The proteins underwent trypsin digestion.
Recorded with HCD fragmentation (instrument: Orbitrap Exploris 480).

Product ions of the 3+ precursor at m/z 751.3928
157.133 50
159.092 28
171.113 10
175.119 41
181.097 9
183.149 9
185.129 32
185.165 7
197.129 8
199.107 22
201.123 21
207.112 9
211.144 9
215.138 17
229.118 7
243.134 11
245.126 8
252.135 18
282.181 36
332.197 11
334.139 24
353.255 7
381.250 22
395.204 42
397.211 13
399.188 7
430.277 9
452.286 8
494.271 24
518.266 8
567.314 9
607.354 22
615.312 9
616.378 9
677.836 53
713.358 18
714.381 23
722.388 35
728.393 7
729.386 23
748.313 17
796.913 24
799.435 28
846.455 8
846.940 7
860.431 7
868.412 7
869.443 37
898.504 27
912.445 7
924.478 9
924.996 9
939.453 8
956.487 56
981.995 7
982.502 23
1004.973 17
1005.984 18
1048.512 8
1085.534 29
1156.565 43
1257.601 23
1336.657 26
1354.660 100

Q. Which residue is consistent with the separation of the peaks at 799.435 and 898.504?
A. The spacing of 99.069 matches valine (V), whose residue mass is 99.068.

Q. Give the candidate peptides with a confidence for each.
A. AIFADPLAVPTAESFDLVGYR
Reliability: confident

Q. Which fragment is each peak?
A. y12 = 1354.660; y8 = 956.487; y12++ = 677.836; a2 = 157.133; y10 = 1156.565; y3 = 395.204; y1 = 175.119; y7 = 869.443; PLA internal = 282.181; y6 = 722.388; b2 = 185.129; y9 = 1085.534; b8 = 799.435; b9 = 898.504; y12-H2O = 1336.657; y4 = 494.271; FAD internal = 334.139; y11 = 1257.601; PT internal = 199.107; y5 = 607.354; PLAV internal = 381.250; DL-CO internal = 201.123; ADPL internal = 397.211; b3 = 332.197; AV internal = 171.113; PT-H2O internal = 181.097; PL-CO internal = 183.149; b6 = 615.312; PL internal = 211.144; y8-NH3 = 939.453; VP internal = 197.129; b5 = 518.266; PTAE internal = 399.188; DL internal = 229.118; b7 = 728.393

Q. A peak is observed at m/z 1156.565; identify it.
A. The identity of the m/z 1156.565 peak is y10: the last 10 residues (AESFDLVGYR), charge 1+.

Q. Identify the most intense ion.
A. m/z: 1354.660 | Ion: y12 | Description: the last 12 residues (PTAESFDLVGYR), charge 1+